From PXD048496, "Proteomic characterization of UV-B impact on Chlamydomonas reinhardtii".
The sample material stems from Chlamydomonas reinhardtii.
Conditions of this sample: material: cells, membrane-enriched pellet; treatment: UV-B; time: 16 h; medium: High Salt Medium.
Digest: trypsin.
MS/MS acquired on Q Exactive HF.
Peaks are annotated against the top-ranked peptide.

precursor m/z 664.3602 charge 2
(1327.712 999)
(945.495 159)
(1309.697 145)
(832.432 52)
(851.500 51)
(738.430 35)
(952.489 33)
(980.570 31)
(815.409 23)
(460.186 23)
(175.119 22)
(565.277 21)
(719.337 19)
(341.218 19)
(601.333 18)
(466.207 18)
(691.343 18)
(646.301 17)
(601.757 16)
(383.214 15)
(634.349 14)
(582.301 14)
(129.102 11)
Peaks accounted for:
- 175.119: y1
- 383.214: y3
- 738.430: y6
- 851.500: y7
- 980.570: y8
- 719.337: b5
- 832.432: b6
- 945.495: b7
- 460.186: b3-NH3
- 815.409: b6-NH3
- 691.343: a5
- 1327.712: precursor
Top candidate: (fo)-YRELELIHAR, 80%
Neutral mass: 1326.706 Da